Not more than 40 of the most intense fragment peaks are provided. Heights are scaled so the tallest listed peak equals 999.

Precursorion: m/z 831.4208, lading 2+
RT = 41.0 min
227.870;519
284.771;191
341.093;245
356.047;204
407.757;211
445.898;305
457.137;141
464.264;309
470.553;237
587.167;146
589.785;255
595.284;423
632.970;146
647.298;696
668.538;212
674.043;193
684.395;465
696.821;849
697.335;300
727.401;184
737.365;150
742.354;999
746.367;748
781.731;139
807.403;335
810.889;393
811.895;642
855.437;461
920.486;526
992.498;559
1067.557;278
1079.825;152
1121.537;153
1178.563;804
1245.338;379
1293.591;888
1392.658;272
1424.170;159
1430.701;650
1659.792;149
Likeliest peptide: AVVVN[Deamidated]GQ[Deamidated]HIFTFDGR
Estimated confidence: 0.99
Mods: deamidation on N5 and deamidation on Q7 | Calculated monoisotopic mass: 1660.8209 Da | Error: +3.7 ppm | Bonds covered: 10 of 14 | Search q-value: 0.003 | Precursor neutral mass: 1660.827 Da | Order taken from the database: A1-V2, T11-D13, G14-R15
What each peak is: y6 = 742.354 | y11 = 1293.591 | y10 = 1178.563 | y13^2 = 746.367 | y11^2 = 647.298 | b13 = 1430.701 | y8 = 992.498 | b9 = 920.486 | y7 = 855.437 | y5 = 595.284 | b8 = 807.403 | b10 = 1067.557 | y12 = 1392.658 | y10^2 = 589.785 | y9 = 1121.537 | y13-H2O^2 = 737.365

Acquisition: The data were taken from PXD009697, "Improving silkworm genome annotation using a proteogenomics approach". The sample was sourced from Bombyx mori. The peptides result from digestion with trypsin. Recorded on LTQ Orbitrap.